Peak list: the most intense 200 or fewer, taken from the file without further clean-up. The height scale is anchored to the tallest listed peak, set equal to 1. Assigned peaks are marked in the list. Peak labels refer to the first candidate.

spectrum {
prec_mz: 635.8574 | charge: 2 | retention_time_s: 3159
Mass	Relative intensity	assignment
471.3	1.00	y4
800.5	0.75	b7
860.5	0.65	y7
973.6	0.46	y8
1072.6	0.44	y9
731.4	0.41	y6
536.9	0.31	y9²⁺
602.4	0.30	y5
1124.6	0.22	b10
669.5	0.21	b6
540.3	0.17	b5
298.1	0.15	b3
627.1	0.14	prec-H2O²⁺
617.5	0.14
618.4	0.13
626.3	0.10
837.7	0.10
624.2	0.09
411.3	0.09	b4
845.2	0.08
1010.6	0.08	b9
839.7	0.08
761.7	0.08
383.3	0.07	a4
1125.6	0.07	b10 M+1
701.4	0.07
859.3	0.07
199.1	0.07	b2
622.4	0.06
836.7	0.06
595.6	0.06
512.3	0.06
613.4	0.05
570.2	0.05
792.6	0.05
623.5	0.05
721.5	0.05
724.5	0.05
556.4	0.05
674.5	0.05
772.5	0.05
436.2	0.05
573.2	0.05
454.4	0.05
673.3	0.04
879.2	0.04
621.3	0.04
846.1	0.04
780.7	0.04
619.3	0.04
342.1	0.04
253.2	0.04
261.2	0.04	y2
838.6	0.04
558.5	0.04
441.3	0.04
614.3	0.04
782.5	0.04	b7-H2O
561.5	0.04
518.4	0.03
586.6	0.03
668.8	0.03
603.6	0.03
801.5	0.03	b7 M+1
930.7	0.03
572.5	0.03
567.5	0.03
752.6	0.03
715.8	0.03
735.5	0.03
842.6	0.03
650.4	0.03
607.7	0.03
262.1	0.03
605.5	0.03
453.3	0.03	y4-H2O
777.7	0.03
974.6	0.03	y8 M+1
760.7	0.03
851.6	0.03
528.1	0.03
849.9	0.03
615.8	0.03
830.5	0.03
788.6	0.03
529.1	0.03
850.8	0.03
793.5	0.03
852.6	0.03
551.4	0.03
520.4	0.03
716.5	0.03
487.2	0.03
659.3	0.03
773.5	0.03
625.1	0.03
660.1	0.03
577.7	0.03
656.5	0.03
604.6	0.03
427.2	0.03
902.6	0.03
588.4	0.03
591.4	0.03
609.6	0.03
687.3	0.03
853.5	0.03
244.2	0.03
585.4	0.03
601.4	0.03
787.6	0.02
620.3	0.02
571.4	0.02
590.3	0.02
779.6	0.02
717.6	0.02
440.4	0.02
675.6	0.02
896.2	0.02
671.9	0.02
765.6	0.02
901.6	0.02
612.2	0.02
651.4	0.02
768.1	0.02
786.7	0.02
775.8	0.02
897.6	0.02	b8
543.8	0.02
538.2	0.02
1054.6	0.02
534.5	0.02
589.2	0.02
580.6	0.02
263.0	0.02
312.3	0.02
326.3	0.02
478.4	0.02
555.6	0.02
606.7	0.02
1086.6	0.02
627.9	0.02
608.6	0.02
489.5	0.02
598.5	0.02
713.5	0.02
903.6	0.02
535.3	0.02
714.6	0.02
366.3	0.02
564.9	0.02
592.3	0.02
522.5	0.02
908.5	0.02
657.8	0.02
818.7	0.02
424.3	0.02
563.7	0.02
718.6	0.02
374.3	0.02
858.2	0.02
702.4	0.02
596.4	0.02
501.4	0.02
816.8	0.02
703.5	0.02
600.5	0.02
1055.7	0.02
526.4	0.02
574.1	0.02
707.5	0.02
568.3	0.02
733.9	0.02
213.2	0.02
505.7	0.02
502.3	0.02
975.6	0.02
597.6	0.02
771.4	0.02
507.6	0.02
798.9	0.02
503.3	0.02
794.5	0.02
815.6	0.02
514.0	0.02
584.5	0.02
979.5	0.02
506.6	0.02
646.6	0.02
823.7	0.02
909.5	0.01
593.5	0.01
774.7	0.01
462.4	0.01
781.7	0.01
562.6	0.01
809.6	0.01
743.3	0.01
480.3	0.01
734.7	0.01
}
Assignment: VVVLEEMPLNK, 99%
Molecular formula: C57H99N13O17S
Theoretical neutral mass: 1269.7003 Da
Intensity explained: 52%
Bond coverage: 9 of 10
Source protein: Amino acid adenylation domain-containing protein (SAMN02745229_03872, A0A1M6FAA3)
Species: Butyrivibrio fibrisolvens
Order not shown by the fragments: none

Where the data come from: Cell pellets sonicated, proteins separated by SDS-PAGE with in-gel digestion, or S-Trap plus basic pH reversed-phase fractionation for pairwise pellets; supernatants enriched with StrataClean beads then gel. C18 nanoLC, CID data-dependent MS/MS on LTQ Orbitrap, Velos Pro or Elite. Recorded for this sample: medium: YCFA medium. The peptides come from proteins digested with trypsin. Note that fragmentation was by CID. Fragments were measured at unit resolution, so match them within 0.5 m/z.